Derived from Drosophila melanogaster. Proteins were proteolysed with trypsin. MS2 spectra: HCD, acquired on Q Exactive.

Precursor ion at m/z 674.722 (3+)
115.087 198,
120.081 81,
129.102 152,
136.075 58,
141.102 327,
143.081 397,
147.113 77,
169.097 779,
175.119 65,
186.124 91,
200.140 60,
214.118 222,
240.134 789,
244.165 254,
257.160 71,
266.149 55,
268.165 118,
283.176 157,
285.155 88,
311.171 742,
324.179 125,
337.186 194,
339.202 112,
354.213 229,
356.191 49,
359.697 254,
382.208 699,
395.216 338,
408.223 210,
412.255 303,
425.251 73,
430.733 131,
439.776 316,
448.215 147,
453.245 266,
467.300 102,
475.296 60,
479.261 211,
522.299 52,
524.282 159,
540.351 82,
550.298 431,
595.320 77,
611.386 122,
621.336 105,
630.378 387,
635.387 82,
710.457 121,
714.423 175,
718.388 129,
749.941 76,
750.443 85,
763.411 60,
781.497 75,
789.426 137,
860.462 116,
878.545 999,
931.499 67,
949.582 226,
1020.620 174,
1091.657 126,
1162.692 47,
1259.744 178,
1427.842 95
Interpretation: AAAPAAAAPAPAAAAPAVAKPAPK
Reliability: secure
PTMs: none; Monoisotopic mass: 2021.1422 Da; Cleavages seen: 20 of 23; Organism: Drosophila melanogaster; Residues the ladder does not order: P9-A10, P21-A22
Peaks accounted for: 878.545 [y9]; 240.134 [int AAP]; 169.097 [int AP]; 311.171 [b4]; 382.208 [b5]; 143.081 [b2]; 630.378 [y14 2+]; 141.102 [int AP-CO]; 439.776 [y9 2+]; 412.255 [y4]; 453.245 [b6]; 244.165 [y2]; 354.213 [a5]; 949.582 [y10]; 214.118 [b3]; 479.261 [int PAAAAP]; 408.223 [int PAPAA]; 115.087 [a2]; 337.186 [int APAP]; 1259.744 [y14]; 714.423 [y16 2+]; 1020.620 [y11]; 524.282 [b7]; 283.176 [a4]; 129.102 [y1-H2O]; 1091.657 [y12]; 611.386 [y6]; 710.457 [y7]; 268.165 [int PAV]; 860.462 [b11]; 339.202 [int APAV]; 467.300 [int PAVAK]; 1427.842 [y16]; 186.124 [a3]; 285.155 [int AAAA]; 750.443 [y17 2+ 13C]; 540.351 [y5]; 147.113 [y1]; 595.320 [b8]; 749.941 [y17 2+]; 781.497 [y8]; 425.251 [a6]; 931.499 [b12]; 200.140 [int AK]; 475.296 [y10 2+]; 763.411 [b10]; 266.149 [int PAP]; 1162.692 [y13]